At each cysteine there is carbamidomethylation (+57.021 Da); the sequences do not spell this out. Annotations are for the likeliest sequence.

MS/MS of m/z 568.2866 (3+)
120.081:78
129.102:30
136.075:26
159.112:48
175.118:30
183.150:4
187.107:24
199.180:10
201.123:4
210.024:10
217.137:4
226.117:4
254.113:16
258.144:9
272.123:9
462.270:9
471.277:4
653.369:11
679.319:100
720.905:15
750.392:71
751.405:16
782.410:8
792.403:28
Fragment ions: y1+ = 175.118 | y4+ = 462.270 | y6+ = 679.319 | y7+ = 792.403 | b2+ = 187.107 | b3+ = 258.144 | a2+ = 159.112 | int. TV = 201.123 | imm F = 120.081 | imm Y = 136.075
Best hit: SVAFYTELLGCTVSR, very likely
Theoretical neutral mass: 1701.8396 Da; Explained intensity: 63%; Backbone bonds with an ion: 6 of 14; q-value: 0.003; Species: Pseudomonas putida; Stretches of unproven order: S1-V2, F4-L8, G10-C11, T12-S14

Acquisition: The origin of the sample is Pseudomonas putida KT2440. The sample: strain: PaW85 (KT2440 isogenic); material: whole cells; genotype: wild type; medium: M9 glucose + casamino acids; time: mid-log phase. Cleavage enzyme: trypsin. The peptides were measured on LTQ Orbitrap XL.